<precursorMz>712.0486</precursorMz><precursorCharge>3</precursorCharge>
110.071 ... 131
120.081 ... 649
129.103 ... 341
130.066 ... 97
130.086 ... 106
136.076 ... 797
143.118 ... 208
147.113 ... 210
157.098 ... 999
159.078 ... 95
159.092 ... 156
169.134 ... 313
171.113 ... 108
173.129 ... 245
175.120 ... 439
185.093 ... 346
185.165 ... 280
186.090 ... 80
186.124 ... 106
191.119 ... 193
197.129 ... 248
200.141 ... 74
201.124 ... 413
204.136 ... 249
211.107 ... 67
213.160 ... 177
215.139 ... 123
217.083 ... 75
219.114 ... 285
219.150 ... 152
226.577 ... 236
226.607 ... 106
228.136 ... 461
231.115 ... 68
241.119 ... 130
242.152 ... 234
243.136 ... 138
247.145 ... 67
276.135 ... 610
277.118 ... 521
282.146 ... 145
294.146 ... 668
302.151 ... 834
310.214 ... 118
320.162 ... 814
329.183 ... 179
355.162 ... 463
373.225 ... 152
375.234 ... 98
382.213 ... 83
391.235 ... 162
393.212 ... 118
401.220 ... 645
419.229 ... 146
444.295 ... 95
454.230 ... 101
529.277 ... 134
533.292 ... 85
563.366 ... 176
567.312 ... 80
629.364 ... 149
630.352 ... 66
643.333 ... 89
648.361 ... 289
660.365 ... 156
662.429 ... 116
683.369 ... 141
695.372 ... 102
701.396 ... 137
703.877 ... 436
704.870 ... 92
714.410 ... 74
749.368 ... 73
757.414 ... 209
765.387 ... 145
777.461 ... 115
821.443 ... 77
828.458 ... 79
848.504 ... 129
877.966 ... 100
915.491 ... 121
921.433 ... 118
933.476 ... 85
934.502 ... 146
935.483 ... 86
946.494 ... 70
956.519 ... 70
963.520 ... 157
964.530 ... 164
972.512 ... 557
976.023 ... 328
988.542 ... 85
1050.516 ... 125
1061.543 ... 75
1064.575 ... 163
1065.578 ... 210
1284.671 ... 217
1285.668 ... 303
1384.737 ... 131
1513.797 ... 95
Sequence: SPPVLQEVGYTDADVFIKR
Reliability: 99%
Elemental formula: C97H152N24O30
Calculated monoisotopic mass: 2133.1106 Da
Error: +6.3 ppm
Bond coverage: 10 of 18
Measured neutral mass: 2133.124 Da
Stretches of unproven order: S1-P2, V4-V8, G9-Y10, F16-K18
Peak labels: [(175.120, "y1"), (563.366, "y4"), (662.429, "y5"), (777.461, "y6"), (848.504, "y7"), (963.520, "y8"), (1064.575, "y9"), (1284.671, "y11"), (185.093, "b2"), (282.146, "b3"), (200.141, "y3-17^2"), (946.494, "y8-17"), (683.369, "y12-18^2"), (157.098, "a2"), (310.214, "internal-PVL"), (320.162, "internal-VGY"), (567.312, "internal-PVLQE"), (120.081, "imm F"), (136.076, "imm Y"), (964.530, "y8 M+1"), (1065.578, "y9 M+1"), (1285.668, "y11 M+1")]

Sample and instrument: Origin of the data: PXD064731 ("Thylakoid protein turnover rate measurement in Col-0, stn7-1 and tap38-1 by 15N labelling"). Material from Arabidopsis thaliana was analysed. Conditions of this sample: strain: Col-0; genotype: wild type; treatment: 15N metabolic labelling. The proteins underwent trypsin digestion. How were the spectra acquired? On Orbitrap Exploris 240, using HCD.